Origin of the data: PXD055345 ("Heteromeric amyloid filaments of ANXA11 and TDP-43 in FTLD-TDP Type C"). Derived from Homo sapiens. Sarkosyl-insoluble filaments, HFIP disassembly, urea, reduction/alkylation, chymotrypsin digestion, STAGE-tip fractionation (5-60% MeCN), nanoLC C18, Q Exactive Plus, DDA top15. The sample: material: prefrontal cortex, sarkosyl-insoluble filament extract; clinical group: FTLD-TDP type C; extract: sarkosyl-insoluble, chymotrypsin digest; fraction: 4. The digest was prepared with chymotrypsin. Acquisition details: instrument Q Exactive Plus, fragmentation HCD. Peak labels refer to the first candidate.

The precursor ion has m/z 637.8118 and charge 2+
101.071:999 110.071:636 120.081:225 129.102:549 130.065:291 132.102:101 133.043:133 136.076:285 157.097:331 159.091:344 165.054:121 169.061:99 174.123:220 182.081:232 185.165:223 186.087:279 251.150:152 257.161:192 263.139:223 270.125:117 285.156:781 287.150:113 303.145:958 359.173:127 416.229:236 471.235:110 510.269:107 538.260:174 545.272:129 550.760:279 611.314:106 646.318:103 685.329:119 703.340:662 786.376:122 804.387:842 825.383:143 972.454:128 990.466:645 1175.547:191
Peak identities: Imm-Q (101.071), Imm-H (110.071), Imm-F (120.081), a(2) (129.102), b(2) (157.097), Imm-W (159.091), int(GQ) (186.087), int(LH) (251.150), a(3) (257.161), b(3) (285.156), y(2) (303.145), y(3) (416.229), b(4) (471.235), y(4) (545.272), y(9)-H2O 2+ (550.760), y(5) (646.318), y(6)-H2O (685.329), y(6) (703.340), y(7)-H2O (786.376), y(7) (804.387), y(8)-H2O (972.454), y(8) (990.466), y(10) (1175.547)
Possible identities:
1. VGQWTGTELHF (confidence 99%)
Modifications: none; Calculated monoisotopic mass: 1273.6091 Da; Error: -0.1 ppm; Explained intensity: 76%; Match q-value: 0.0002; Taxon: Homo sapiens; Measured neutral mass: 1273.609 Da; Order taken from the database: H10-F11